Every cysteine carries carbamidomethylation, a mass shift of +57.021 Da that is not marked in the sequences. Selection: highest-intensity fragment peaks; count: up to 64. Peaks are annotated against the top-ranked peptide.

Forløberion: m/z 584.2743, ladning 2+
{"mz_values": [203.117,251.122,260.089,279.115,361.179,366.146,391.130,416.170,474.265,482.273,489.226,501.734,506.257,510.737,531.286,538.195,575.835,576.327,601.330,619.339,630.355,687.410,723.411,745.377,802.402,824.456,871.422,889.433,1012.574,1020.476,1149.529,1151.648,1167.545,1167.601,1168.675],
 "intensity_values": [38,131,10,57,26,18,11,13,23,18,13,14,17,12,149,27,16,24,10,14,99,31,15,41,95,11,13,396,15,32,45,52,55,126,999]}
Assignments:
y3 +EGR 361.179
y4 +I 474.265
y5 +G 531.286
y6 +V 630.355
y7 +D 745.377
y8 +G 802.402
y9 +S 889.433
y10 +M 1020.476
y10 2+ 510.737
b2 +FM 279.115
b3 +S 366.146
b5 +GD 538.195
y9-H2O 871.422
y10-H2O 2+ 501.734
a2 251.122
parent 1167.545
Possible sequences:
#1 FMSGDVGIEGR | 0.99
Modified residues: none
Molecular formula: C49H78N14O17S
Theoretical neutral mass: 1166.5390 Da
Error: -4.2 ppm
Backbone bonds with an ion: 8 of 10
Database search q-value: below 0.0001
Protein match: DUF3313 domain-containing protein (Amuc_1105, B2UR46)
Taxon: Akkermansia muciniphila
Measured neutral mass: 1166.534 Da
Apparently also in the isolation window: RPLDIQTLGR (2+), giving b4 482.273, y6 687.410, b6 723.411, b7 824.456, y9 1012.574

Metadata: Sample organism: Akkermansia muciniphila ATCC BAA-835. Conditions of this sample: strain: ATCC BAA-835; treatment: monoculture; medium: BHI base medium; material: cell pellet; time: 24 h. Peptides were generated by digestion with trypsin. The experiment used timsTOF Pro as its mass spectrometer.